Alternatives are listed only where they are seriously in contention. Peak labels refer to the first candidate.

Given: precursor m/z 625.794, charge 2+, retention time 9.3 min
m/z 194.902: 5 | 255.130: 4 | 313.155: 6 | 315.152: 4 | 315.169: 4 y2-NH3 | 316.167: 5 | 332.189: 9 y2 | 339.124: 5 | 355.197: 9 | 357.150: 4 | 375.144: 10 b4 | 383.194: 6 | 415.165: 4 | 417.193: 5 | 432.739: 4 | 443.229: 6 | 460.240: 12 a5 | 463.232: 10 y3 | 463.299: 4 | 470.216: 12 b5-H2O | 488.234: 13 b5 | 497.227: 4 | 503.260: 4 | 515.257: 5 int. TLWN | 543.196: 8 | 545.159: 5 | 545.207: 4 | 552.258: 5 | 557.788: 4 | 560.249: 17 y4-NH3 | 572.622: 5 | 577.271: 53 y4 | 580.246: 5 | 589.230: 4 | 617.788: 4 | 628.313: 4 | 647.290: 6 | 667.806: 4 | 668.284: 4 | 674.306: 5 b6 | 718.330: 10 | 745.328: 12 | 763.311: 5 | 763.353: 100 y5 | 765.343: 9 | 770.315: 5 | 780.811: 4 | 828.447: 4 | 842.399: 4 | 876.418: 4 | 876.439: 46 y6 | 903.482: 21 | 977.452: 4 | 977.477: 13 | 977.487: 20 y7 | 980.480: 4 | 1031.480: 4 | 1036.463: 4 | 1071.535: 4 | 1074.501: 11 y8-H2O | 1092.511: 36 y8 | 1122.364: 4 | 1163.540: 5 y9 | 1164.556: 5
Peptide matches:
1. SADTLWNMQK(+57.02)	0.30
2. SADTLWNM(+57.02)QK	0.25
3. something else	0.45
Too few site-determining ions to place the modification firmly.

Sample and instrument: Sample species: Mus musculus. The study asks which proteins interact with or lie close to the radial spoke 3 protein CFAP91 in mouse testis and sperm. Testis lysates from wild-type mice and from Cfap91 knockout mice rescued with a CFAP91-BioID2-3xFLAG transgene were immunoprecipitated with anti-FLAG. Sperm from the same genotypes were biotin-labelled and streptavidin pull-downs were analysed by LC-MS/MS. Sample details: method: nanoLC-MS/MS, timsTOF Pro. Digestion: trypsin.